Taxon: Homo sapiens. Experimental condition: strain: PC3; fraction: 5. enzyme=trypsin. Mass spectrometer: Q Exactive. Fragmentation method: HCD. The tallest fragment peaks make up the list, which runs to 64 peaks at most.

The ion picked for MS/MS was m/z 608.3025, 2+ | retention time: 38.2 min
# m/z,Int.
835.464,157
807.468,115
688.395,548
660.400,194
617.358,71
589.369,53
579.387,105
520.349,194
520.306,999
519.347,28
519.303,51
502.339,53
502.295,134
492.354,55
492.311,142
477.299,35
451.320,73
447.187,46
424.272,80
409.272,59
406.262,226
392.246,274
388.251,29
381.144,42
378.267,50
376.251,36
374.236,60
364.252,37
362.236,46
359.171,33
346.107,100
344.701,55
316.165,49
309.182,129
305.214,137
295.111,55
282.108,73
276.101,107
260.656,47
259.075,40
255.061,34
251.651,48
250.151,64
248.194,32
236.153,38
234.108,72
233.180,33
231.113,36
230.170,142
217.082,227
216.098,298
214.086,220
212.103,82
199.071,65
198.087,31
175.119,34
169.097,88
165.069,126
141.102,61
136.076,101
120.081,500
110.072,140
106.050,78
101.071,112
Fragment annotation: 101.071: Imm-Q | 106.050: y1 | 120.081: Imm-F | 141.102: int. PA-CO | 169.097: int. PA | 216.098: y2-H2O | 217.082: y2-NH3 | 234.108: y2 | 276.101: int. M[+15.9949]Q | 295.111: int. FM[+15.9949] | 305.214: intact tag | 316.165: int. PAF | 364.252: a1 | 381.144: y3 | 392.246: b1 | 492.311: a2 | 502.295: b2-H2O | 520.306: b2 | 589.369: a3 | 617.358: b3 | 660.400: a4 | 688.395: b4 | 807.468: a5 | 835.464: b5
Leading candidate: [+304.2071]-SQPAFM[+15.9949]QS
Confidence in the match: 99%
Modifications: a TMTpro tag on the N-terminus and oxidation on M6; Formula: C46[13C]7H83N11[15N]2O17S; Theoretical neutral mass: 1214.5926 Da; Backbone bonds with an ion: 7 of 7; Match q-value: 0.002; Species: Homo sapiens; Stretches of unproven order: none